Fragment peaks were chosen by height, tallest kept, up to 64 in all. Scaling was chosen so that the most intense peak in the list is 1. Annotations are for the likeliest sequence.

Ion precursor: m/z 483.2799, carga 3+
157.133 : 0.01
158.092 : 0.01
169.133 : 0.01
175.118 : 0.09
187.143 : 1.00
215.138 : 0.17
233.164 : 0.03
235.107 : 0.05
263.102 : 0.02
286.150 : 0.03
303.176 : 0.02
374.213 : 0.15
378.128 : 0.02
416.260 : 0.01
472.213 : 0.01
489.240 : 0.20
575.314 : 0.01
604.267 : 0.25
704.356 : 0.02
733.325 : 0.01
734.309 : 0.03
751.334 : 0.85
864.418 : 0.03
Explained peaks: 175.118 -> y1 +R, 303.176 -> y3 +AG, 416.260 -> y4 +L, 158.092 -> y1-NH3, 286.150 -> y3-NH3, 157.133 -> a2
Peptide: LAAKYLDKELAGR (very likely, 90%)
Chemical formula: C65H110N18O19
Cleavages seen: 3 of 12
Source protein: Golgi-associated PDZ and coiled-coil motif-containing protein (GOPC, Q9HD26)
Observed mass: 1446.818 Da
Order not fixed by the main ion series: L1-E9, A11-G12

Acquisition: The study's record names Homo sapiens and Doryteuthis pealeii. The digesting enzyme was trypsin. The spectra come from Orbitrap Exploris 480, and fragmentation was by HCD.